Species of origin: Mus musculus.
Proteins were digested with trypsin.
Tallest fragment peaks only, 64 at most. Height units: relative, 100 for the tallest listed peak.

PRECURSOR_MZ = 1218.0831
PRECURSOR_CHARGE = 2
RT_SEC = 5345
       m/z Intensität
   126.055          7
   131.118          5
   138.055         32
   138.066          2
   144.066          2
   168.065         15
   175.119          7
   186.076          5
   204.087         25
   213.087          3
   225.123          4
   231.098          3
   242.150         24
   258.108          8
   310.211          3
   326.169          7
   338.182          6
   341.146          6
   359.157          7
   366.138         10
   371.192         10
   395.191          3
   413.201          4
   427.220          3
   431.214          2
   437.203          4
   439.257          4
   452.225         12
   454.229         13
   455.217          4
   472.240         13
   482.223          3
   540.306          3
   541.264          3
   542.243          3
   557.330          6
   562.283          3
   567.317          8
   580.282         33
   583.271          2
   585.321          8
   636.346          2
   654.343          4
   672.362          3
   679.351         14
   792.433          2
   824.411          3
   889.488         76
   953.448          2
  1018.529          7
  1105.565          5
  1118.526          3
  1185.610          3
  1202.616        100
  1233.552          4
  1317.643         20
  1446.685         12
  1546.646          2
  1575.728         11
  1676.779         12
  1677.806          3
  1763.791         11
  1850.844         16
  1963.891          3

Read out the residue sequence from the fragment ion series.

The precursor sits at m/z 1218.0831 with charge 2+, so the neutral mass is 2434.152 Da.

The y series goes from the C-terminus, and its starting value is water plus a proton (19.018):
y1 175.119: +156.101 = R
y2 338.182: +163.063 = Y
y3 452.225: +114.043 = N
y4 580.282: +128.057 = Q
y5 679.351: +99.069 = V
y6 792.433: +113.082 = L/I
y7 889.488: +97.055 = P
y8 1018.529: +129.041 = E
y9 1105.565: +87.036 = S
y10 1202.616: +97.051 = P
y11 1317.643: +115.027 = D
y12 1446.685: +129.042 = E
y13 1575.728: +129.043 = E
y14 1676.779: +101.051 = T
y16 1850.844: +174.065 = perhaps S + S
MH+ exceeds the last y ion by 584.31, corresponding to an open gap

Stepping through the b ions from the N-terminus, beginning from a proton (1.007):
b2 242.150: +241.143 = a gap that could be L/I + Q
b3 371.192: +129.042 = E
b4 472.240: +101.048 = T
b5 585.321: +113.081 = L/I
b6 672.362: +87.041 = S
b(n) 1118.526: +446.164 = an open gap
b(n) 1233.552: +115.026 = D

Across the two ladders, b 672.362 to the complement of y 1676.779: 87.03 = S

Result: <gap 241.143>ETLSSTEEDPSEPLVQNYR, incomplete where a mass is shown. L stands for leucine or isoleucine, which have the same mass.

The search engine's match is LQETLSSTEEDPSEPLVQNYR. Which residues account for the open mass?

The gap of 241.143 is LQ, calculated 241.143.
Whole peptide: calculated 2434.150 Da, measured 2434.152.

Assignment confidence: 99%
Fragment matches:
y1+	175.119
y2+	338.182
y3+	452.225
y4+	580.282
y5+	679.351
y6+	792.433
y7+	889.488
y8+	1018.529
y9+	1105.565
y10+	1202.616
y11+	1317.643
y12+	1446.685
y13+	1575.728
y14+	1676.779
y15+	1763.791
y16+	1850.844
b2+	242.150
b3+	371.192
b4+	472.240
b5+	585.321
b6+	672.362
b10+	1118.526
b11+	1233.552
b2-NH3+	225.123
b4-H2O+	454.229
b4-NH3+	455.217
b5-H2O+	567.317
b6-H2O+	654.343
a5+	557.330
internal-DP	213.087
internal-ET	231.098
internal-QE	258.108
internal-PLV	310.211
internal-QET-H2O	341.146
internal-QET	359.157
internal-SEPL	427.220
internal-ETLS	431.214
internal-EPLV	439.257